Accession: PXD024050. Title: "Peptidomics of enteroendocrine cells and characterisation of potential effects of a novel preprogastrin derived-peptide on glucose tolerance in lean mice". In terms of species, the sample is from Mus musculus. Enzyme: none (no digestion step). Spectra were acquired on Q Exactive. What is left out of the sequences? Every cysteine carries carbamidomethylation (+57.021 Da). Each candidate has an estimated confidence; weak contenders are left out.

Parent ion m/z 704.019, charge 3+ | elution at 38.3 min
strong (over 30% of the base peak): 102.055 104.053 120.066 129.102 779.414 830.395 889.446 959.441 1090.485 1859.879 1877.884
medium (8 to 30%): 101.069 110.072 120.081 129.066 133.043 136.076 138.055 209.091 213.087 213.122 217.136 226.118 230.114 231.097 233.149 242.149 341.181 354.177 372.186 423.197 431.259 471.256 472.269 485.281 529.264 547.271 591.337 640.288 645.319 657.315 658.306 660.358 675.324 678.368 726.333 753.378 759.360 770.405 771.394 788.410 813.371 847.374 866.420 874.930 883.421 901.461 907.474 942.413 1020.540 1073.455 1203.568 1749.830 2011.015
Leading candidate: NKEVSSNAEMIQTSKTEIT
How sure: 0.99
PTMs: none
Bond coverage: 14 of 18
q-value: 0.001
Taxon: Mus musculus
Observed mass: 2109.035 Da
Annotation:
b9 959.441
b17 1877.884
y1 120.066
b10 1090.485
y1-H2O 102.055
b8 830.395
b17-H2O 1859.879
M immonium 104.053
y7 779.414
y2 233.149
b4 471.256
y6 678.368
b3 372.186
y6-H2O 660.358
b2-NH3 226.118
b8-NH3 813.371
y8 907.474
b9-NH3 942.413
b11 1203.568
b7 759.360
b16-NH3++ 866.420
b10-NH3 1073.455
int TE 231.097
b6 645.319
int IQ 242.149
b3-H2O 354.177
y5 591.337
int TE-H2O 213.087
b12-H2O++ 657.315
int QT 230.114
b16++ 874.930
y9 1020.540